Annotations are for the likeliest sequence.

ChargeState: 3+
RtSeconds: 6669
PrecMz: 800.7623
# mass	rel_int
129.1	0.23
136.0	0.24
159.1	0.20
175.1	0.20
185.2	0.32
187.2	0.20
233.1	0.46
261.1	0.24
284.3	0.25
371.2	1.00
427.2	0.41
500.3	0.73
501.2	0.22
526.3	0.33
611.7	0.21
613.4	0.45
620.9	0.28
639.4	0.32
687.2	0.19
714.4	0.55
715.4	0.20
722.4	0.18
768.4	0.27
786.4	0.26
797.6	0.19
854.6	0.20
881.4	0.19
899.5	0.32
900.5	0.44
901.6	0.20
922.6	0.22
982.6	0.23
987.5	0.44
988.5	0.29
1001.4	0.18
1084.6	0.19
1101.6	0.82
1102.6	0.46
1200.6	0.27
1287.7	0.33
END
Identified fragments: 175.1 y1+ | 371.2 y3+ | 500.3 y4+ | 613.4 y5+ | 714.4 y6+ | 900.5 y8+ | 987.5 y9+ | 1101.6 y10+ | 1287.7 y12+ | 261.1 b2+ | 687.2 b6+ | 786.4 b7+ | 899.5 b8+ | 1084.6 y10-NH3+ | 427.2 b4-H2O+ | 768.4 b7-H2O+ | 881.4 b8-H2O+ | 982.6 b9-H2O+ | 233.1 a2+ | 1200.6 b11+ or y11+ | 501.2 y4+ isotope | 715.4 y6+ isotope | 901.6 y8+ isotope | 988.5 y9+ isotope | 1102.6 y10+ isotope
Shortlist:
1) EMPSLEVITLSVNSVSTLEPVR (99%)
PTMs: none; Mass error: +1.4 ppm; Bonds covered: 13 of 21; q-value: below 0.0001; Protein match: Cilia- and flagella-associated protein 410 (Cfap410, Q8C6G1); Order not shown by the fragments: E1-M2, P3-E6, T9-L10, S11-V12, V15-S16, P20-V21

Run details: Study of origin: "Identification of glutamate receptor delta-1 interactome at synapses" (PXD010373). The sample under study is from Mus musculus. Sample conditions: strain: Swiss; material: brain synaptic membrane fraction; time: postnatal day 15; extract: immunoprecipitation, on-bead tryptic digest. Proteolysis was carried out with trypsin. Note that the data were acquired on Orbitrap Fusion Lumos with HCD fragmentation. The fragment scans are low resolution (about ±0.5 m/z).